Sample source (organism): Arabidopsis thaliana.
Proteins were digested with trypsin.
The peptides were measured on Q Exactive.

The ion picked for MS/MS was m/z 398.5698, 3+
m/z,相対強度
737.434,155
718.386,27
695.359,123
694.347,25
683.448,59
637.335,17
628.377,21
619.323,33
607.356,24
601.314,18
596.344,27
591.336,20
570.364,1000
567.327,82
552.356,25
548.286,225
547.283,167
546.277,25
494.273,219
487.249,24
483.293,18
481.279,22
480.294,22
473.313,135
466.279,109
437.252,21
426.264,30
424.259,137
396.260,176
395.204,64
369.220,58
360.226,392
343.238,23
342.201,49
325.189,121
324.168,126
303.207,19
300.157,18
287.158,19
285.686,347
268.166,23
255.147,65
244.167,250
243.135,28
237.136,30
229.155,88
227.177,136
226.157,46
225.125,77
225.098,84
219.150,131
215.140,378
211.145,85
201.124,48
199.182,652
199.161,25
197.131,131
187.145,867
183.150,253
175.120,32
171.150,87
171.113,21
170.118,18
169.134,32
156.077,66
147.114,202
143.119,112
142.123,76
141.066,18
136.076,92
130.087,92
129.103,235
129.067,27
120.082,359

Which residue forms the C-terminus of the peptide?
Lysine, K.

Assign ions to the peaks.
147.11 y1 +K, 244.17 y2 +P, 343.24 y3 +V, 480.29 y4 +H, 567.33 y5 +S, 737.43 y7 +GL, 369.22 y7 2+, 215.14 b2 +TI, 129.10 y1-H2O, 130.09 y1-NH3, 226.16 y2-H2O, 481.28 y9-H2O 2+, 197.13 b2-H2O, 187.15 a2, 300.16 ELG internal, 324.17 SHV internal, 395.20 GLSH internal, 437.25 LSHV internal

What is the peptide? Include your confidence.
TIELGLSHVPK
Confidence in the match: near certain

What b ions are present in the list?
b2.